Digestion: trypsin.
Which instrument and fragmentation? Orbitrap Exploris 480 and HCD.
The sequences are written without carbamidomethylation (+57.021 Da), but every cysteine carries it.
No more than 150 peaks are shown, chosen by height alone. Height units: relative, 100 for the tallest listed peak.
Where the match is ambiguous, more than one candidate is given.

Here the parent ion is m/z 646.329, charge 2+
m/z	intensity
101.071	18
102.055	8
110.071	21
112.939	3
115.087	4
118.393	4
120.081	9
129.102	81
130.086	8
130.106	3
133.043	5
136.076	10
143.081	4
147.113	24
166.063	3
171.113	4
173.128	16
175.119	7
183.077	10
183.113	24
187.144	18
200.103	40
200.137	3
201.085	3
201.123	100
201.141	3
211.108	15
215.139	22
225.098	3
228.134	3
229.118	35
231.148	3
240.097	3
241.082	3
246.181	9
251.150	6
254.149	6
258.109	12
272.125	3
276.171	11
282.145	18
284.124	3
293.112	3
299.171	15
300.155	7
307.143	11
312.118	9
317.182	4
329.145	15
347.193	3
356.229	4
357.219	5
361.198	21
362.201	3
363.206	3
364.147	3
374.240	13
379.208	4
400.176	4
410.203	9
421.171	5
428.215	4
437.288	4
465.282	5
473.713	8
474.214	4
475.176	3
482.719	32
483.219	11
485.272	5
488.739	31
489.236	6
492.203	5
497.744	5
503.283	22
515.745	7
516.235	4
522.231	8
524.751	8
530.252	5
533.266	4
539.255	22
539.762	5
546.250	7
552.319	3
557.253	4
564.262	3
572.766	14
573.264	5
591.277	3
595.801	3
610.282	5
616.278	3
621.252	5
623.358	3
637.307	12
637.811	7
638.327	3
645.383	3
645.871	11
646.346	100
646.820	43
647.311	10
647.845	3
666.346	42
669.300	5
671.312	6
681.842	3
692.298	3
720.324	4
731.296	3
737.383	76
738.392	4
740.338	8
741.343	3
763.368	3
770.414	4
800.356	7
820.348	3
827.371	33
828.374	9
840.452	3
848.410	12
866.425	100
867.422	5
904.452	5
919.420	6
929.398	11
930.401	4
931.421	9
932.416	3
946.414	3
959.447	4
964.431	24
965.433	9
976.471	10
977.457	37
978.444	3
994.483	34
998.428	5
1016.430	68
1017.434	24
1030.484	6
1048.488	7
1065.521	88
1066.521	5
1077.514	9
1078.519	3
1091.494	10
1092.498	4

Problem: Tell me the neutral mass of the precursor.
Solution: In daltons, 1290.643, from (m/z − 1.00728) × 2.

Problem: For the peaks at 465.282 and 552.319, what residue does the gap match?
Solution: The residue mass of serine (S) is 87.032, which matches the gap of 87.037.

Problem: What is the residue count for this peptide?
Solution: Length: 11 residues.

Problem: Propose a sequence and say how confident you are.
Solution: TLIHSAFSQCK [99%]

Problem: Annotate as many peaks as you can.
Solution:
147.11: y1
307.14: y2
522.23: y4
669.30: y5
740.34: y6
827.37: y7
964.43: y8
482.72: y8^2+
1077.51: y9
595.80: y10^2+
215.14: b2
465.28: b4
552.32: b5
770.41: b7
129.10: y1-H2O
130.09: y1-NH3
946.41: y8-H2O
473.71: y8-H2O^2+
530.25: y9-H2O^2+
564.26: b10-H2O^2+
187.14: a2
437.29: a4
101.07: imm(Q)
110.07: imm(H)
120.08: imm(F)
133.04: imm(C(cam))
130.11: y1-H2O iso1
474.21: y8-H2O^2+ iso1
483.22: y8^2+ iso1
741.34: y6 iso1
828.37: y7 iso1
965.43: y8 iso1
1078.52: y9 iso1
Likely also present: EVAQEAYEQVK (2+), giving b2 229.12, y2 246.18, b3 300.16, y3 374.24, b4 428.22, y4 503.28, b5 557.25, y5 666.35, y6 737.38, y7 866.43, y8 994.48, y9 1065.52